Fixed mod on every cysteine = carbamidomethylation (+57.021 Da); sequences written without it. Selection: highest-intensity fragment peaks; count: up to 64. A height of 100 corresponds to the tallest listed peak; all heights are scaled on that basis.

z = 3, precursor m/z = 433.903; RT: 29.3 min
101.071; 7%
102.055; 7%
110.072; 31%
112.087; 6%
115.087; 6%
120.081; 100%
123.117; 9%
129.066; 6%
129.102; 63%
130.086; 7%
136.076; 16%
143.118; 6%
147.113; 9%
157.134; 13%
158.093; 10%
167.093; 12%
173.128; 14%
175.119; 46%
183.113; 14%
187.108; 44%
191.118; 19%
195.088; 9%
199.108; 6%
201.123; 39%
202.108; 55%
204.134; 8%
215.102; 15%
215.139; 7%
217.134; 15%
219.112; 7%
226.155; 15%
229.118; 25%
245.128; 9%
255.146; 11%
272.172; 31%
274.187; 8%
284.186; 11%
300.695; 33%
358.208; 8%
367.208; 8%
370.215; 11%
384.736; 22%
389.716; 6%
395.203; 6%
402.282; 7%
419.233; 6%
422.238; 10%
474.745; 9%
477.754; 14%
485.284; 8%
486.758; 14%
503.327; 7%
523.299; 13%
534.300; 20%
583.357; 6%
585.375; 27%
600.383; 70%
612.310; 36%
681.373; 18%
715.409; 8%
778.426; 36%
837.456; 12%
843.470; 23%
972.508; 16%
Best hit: IDVEGADPTKVR
Certainty: firm, 99%
Close rivals: none in contention
Mods: none; Elemental formula: C55H94N16O20; Calculated monoisotopic mass: 1298.6830 Da; Intensity explained: 30%; Bond coverage: 9 of 11; Protein's organism: Streptomyces peucetius; Precursor neutral mass: 1298.687 Da
Fragment matches:
ion	m/z
y5	600.38
y1	175.12
a2	201.12
y5 2+	300.70
b2	229.12
y8	843.47
y9	972.51
y9 2+	486.76
y9-H2O 2+	477.75
y1-NH3	158.09
y8 2+	422.24
y6 2+	358.21
y6	715.41
y2	274.19
y4	503.33
y3	402.28
E immonium	102.06
R-NH3 immonium	112.09
y5-NH3	583.36
Probably co-isolated: KSIGHPFVYPR (3+, m/z 434.24): y2 272.17, b5 523.30, y4 534.30, y5 681.37, y6 778.43

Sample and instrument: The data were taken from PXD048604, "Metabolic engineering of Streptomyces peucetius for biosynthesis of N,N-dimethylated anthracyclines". Material from Streptomyces peucetius subsp. caesius was analysed. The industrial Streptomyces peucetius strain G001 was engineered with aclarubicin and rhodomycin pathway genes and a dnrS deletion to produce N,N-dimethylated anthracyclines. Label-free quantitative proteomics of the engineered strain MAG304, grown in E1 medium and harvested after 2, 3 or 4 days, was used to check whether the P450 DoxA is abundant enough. The protease here was trypsin. Run on Q Exactive HF, fragmented with HCD.